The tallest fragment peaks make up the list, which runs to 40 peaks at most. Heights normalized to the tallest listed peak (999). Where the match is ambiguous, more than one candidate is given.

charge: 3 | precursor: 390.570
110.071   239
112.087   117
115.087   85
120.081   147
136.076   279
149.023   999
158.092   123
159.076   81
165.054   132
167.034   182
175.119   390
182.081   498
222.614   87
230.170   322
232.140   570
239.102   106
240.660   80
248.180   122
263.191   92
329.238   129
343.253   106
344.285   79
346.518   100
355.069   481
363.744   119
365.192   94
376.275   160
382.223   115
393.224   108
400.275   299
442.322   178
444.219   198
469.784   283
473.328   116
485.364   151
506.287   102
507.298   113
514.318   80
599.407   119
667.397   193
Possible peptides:
1. [+229.1629]-VLQRPDGR - 0.98
PTMs: a TMT 6/10/11-plex tag on the N-terminus; Molecular formula: C47[13C]4H89N16[15N]O14; Calculated monoisotopic mass: 1168.6879 Da; Intensity explained: 32%; Bonds covered: 5 of 7; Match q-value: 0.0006; From protein: YkgJ family cysteine cluster protein (DQK91_01895, A0A6P1ZQY3); Measured neutral mass: 1168.688 Da; Order not shown by the fragments: Q3-R4, P5-D6
Fragment ions:
110.071   239 = ?
112.087   117 = R-NH3 immonium
115.087   85 = ?
120.081   147 = ?
136.076   279 = ?
149.023   999 = ?
158.092   123 = y1-NH3
159.076   81 = ?
165.054   132 = ?
167.034   182 = ?
175.119   390 = y1
182.081   498 = ?
222.614   87 = y4 2+
230.170   322 = tag ion
232.140   570 = y2
239.102   106 = ?
240.660   80 = ?
248.180   122 = ?
263.191   92 = ?
329.238   129 = b1
343.253   106 = ?
344.285   79 = ?
346.518   100 = ?
355.069   481 = ?
363.744   119 = b4 2+
365.192   94 = ?
376.275   160 = ?
382.223   115 = ?
393.224   108 = ?
400.275   299 = ?
442.322   178 = b2
444.219   198 = y4
469.784   283 = b6 2+
473.328   116 = ?
485.364   151 = ?
506.287   102 = ?
507.298   113 = ?
514.318   80 = ?
599.407   119 = ?
667.397   193 = ?

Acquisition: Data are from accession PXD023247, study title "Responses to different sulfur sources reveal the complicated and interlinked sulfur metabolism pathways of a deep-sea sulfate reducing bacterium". Species of origin: Oceanidesulfovibrio marinus. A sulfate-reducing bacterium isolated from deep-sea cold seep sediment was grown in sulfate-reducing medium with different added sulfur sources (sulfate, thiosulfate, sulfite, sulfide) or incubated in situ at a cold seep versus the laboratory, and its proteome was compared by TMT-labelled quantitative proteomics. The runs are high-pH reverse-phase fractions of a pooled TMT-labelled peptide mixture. The sample: run type: fraction series; strain: CS1; material: cells. The peptides result from digestion with trypsin. The mass spectrometer used was Q Exactive Plus, with HCD as the fragmentation method.